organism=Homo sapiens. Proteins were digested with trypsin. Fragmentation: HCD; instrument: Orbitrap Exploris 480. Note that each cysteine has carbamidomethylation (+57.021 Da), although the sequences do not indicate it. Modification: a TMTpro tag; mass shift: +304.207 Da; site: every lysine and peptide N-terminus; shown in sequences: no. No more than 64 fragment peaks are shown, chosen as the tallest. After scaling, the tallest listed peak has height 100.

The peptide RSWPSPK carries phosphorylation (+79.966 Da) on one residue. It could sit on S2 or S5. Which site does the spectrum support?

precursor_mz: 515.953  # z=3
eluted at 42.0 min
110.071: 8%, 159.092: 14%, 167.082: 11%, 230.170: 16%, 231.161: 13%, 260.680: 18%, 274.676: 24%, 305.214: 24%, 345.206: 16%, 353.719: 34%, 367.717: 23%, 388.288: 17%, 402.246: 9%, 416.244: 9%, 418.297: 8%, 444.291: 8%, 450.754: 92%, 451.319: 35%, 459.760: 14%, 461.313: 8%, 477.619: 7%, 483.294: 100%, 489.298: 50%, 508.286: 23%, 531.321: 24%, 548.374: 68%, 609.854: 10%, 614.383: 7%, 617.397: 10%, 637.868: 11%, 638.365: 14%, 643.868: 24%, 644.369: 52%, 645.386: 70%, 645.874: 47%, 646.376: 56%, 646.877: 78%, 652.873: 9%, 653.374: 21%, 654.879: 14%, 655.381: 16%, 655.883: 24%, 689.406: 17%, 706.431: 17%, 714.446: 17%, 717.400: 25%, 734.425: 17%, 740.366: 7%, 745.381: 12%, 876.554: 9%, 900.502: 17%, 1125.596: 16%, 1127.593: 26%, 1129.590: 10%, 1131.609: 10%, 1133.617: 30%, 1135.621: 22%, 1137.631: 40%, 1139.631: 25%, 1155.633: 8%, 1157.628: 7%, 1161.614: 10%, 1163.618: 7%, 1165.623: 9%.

The residue carrying it is S5: RSWPS(ph)PK. The modification must be on S5, not on S2, to fit b(2)(2+) at 274.676, b(3)(2+) at 367.717 and b(3) at 734.425.

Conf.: almost certain
What each peak is: 451.319 y(1) | 548.374 y(2) | 461.313 b(1) | 231.161 b(1)(2+) | 274.676 b(2)(2+) | 734.425 b(3) | 367.717 b(3)(2+) | 416.244 b(4)(2+) | 617.397 y(3)-H3PO4 | 714.446 y(4)-H3PO4 | 531.321 b(2)-NH3 | 717.400 b(3)-NH3 | 900.502 b(5)-H3PO4 | 450.754 b(5)-H3PO4(2+) | 706.431 a(3) | 483.294 parent-H3PO4(3+) | 159.092 immonium W | 305.214 intact tag